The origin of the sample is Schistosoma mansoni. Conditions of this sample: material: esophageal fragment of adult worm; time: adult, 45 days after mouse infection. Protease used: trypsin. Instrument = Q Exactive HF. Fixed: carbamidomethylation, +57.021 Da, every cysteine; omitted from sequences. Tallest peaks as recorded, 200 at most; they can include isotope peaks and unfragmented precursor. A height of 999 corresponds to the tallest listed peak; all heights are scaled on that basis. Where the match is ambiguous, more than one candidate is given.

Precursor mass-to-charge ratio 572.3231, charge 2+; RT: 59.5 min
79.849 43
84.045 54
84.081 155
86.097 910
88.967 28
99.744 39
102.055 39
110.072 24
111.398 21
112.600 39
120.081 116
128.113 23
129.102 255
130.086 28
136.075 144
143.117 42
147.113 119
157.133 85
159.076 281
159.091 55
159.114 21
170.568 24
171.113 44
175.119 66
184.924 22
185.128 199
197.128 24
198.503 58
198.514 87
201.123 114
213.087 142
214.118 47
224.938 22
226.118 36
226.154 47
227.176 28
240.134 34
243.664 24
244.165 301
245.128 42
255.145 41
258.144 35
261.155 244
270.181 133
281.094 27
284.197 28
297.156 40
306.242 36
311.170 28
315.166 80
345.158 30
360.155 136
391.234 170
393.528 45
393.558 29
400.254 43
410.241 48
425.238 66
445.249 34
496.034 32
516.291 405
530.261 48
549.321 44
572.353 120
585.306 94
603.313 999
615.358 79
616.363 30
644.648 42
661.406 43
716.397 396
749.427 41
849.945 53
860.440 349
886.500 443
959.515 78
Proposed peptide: SAVGIIPDFPK - very strong
Chemical formula: C54H86N12O15; Share of listed intensity explained: 61%; Cleavages seen: 8 of 10; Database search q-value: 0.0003; Organism: Schistosoma mansoni
Ions assigned:
- 84.081: immonium K-NH3
- 86.097: immonium L/I
- 120.081: immonium F
- 129.102: y1-H2O
- 130.086: y1-NH3
- 143.117: int. AV-CO
- 147.113: y1
- 159.076: b2
- 171.113: int. AV
- 213.087: int. PD
- 226.154: y2-H2O
- 227.176: int. II
- 240.134: b3-H2O
- 244.165: y2
- 245.128: int. FP
- 258.144: b3
- 270.181: int. VGI
- 284.197: int. GII
- 297.156: b4-H2O
- 315.166: b4
- 360.155: int. PDF
- 391.234: y3
- 410.241: b5-H2O
- 585.306: y5-H2O
- 603.313: y5
- 716.397: y6
- 886.500: y8